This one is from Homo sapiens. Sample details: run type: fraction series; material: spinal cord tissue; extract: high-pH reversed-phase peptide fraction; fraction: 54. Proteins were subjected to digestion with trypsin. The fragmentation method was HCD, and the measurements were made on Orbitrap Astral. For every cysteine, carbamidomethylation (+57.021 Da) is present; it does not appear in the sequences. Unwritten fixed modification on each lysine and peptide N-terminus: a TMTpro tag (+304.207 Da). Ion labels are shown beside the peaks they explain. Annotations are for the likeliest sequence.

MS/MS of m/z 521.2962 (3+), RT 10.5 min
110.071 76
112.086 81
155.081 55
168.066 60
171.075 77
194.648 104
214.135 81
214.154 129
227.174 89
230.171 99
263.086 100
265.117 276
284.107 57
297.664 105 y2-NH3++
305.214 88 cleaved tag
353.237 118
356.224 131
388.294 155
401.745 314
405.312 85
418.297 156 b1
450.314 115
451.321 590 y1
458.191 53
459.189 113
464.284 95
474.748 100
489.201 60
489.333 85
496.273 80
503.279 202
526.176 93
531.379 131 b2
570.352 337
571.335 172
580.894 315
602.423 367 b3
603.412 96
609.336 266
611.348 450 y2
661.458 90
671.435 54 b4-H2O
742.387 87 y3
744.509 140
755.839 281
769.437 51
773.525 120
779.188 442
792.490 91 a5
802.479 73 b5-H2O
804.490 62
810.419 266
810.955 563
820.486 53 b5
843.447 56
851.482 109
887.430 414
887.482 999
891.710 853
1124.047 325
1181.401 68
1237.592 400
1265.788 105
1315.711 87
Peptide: LLASMMCK, secure, 99%
Modified residues: only the fixed ones | Elemental formula: C55[13C]14H122N12[15N]4O17S3 | Monoisotopic mass: 1560.8687 Da | Share of listed intensity explained: 19% | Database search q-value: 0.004 | From protein: Phosphoribosyl pyrophosphate synthase-associated protein 2 (PRPSAP2, O60256) | Observed mass: 1560.867 Da